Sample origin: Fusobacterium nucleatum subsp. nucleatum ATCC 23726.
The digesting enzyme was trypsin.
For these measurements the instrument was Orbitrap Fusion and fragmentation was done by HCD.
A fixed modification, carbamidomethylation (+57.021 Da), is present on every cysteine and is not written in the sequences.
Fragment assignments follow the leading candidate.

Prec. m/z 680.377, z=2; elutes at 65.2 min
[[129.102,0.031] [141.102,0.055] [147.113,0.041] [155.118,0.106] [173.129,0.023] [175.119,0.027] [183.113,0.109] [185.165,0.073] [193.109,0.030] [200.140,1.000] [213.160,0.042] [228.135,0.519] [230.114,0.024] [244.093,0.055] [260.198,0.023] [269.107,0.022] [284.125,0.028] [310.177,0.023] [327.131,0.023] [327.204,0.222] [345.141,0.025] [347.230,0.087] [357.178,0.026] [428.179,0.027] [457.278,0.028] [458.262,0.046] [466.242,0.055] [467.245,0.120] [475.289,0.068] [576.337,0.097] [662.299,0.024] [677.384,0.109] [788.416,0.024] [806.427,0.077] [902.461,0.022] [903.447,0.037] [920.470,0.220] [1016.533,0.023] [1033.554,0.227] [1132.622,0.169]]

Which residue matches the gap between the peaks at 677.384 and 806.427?
The interval measures 129.043 and matches glutamate (E), residue mass 129.043.

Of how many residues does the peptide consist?
It contains 12 residues.

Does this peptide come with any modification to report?
No reportable modification.

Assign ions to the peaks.
y1	147.113
y2	260.198
y3	347.230
y4	475.289
y5	576.337
y6	677.384
y7	806.427
y8	920.470
y9	1033.554
y10	1132.622
b2	228.135
b3	327.204
y1-H2O	129.102
y4-H2O	457.278
y4-NH3	458.262
y7-H2O	788.416
y8-H2O	902.461
y8-NH3	903.447
y9-NH3	1016.533
b3-NH3	310.177
a2	200.140
internal IV-CO	185.165
internal IV	213.160
internal TQ	230.114
internal NE	244.093
internal NET-H2O	327.131
internal NET	345.141
internal LNE	357.178

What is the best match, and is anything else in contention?
NIVLNETTQSLK (99%)